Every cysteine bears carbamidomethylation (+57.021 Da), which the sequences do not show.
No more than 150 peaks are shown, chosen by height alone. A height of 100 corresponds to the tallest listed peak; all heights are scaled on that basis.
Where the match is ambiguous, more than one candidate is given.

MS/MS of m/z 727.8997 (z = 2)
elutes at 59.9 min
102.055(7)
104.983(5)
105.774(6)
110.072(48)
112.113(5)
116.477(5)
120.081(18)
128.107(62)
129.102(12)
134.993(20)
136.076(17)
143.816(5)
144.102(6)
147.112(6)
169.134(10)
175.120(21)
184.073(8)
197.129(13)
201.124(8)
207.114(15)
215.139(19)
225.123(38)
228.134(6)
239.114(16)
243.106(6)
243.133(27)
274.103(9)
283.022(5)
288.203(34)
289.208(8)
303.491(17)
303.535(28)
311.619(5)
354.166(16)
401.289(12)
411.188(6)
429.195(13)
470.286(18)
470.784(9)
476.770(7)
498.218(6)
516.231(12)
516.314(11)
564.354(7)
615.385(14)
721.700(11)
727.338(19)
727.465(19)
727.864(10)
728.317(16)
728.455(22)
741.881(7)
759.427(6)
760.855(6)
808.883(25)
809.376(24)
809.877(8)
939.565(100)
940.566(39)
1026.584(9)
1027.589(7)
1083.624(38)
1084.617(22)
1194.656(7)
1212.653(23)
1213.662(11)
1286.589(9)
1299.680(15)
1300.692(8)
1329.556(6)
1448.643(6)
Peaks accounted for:
ion	m/z
y1 +R	175.120
y2 +I	288.203
y3 +L	401.289
y4 +D	516.314
y5 +V	615.385
y8 +PNI	939.565
y8++	470.286
y9 +S	1026.584
y10 +G	1083.624
y11 +E	1212.653
y12 +S	1299.680
b2 +[Acetyl]-LS	243.133
b4 +EG	429.195
b5 +S	516.231
y11-H2O	1194.656
b2-H2O	225.123
b3-H2O	354.166
b4-H2O	411.188
b5-H2O	498.218
a1	128.107
a2	215.139
internal NI	228.134
internal SEG	274.103
imm. E	102.055
y2 isotope	289.208
y8++ isotope	470.784
y8 isotope	940.566
y9 isotope	1027.589
y11 isotope	1213.662
y12 isotope	1300.692
Plausible peptides:
  [Acetyl]-LSEGSPNIVDLIR: 0.80
Precursor neutral mass: 1453.785 Da

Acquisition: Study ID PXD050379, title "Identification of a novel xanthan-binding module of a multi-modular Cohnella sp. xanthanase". Species of origin: Cohnella sp. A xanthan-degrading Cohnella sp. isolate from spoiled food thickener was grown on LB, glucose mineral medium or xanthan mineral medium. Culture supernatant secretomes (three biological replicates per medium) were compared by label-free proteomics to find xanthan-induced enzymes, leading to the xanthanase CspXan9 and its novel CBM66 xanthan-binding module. For digestion, trypsin was used. Recorded with HCD fragmentation (instrument: Q Exactive HF).